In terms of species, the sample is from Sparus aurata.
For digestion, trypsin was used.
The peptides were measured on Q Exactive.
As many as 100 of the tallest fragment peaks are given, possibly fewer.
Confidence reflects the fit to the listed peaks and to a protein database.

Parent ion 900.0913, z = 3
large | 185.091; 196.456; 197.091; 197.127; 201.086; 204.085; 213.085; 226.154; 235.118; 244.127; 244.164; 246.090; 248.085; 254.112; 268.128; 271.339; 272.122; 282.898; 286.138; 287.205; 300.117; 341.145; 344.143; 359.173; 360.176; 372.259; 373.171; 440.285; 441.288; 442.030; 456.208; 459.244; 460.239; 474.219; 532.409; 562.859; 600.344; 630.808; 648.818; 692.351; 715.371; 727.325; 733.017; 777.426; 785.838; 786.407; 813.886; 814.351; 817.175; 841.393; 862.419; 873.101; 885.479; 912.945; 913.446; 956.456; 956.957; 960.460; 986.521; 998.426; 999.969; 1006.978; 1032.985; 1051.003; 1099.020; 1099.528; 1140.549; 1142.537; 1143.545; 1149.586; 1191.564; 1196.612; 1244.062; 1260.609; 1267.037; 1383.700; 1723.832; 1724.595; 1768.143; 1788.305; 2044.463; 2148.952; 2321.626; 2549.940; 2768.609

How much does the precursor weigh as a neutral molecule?
The calculation (m/z − 1.00728) × 3 returns 2697.252 Da.

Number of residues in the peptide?
26 amino acid residues.

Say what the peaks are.
600.344 (y6), 715.371 (y7), 786.407 (y8), 885.479 (y9), 986.521 (y10), 1149.586 (y11), 1383.700 (y13), 692.351 (y13++), 813.886 (y15++), 1723.832 (y16), 862.419 (y16++), 912.945 (y17++), 956.456 (y18++), 1006.978 (y19++), 1099.020 (y21++), 1142.537 (y22++), 213.085 (b2-H2O), 300.117 (b3-H2O), 254.112 (int SPS-H2O), 268.128 (int TSP-H2O), 272.122 (int SPS), 286.138 (int TSP), 341.145 (int PQD), 373.171 (int TSPS), 474.219 (int PSTST), 913.446 (y17++ isotope), 956.957 (y18++ isotope), 1099.528 (y21++ isotope)

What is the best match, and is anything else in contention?
ETSPSPSTSTPQDPHYTVADGGTLPR
Certainty: confident
Next best: -

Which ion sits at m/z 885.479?
You are looking at y9 at m/z 885.479, which corresponds to the last 9 residues (VADGGTLPR), charge 1+.

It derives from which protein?
Membrane-associated guanylate kinase, WW and PDZ domain-containing protein 3 (MAGI3, A0A671WBL7), residues 514 to 539.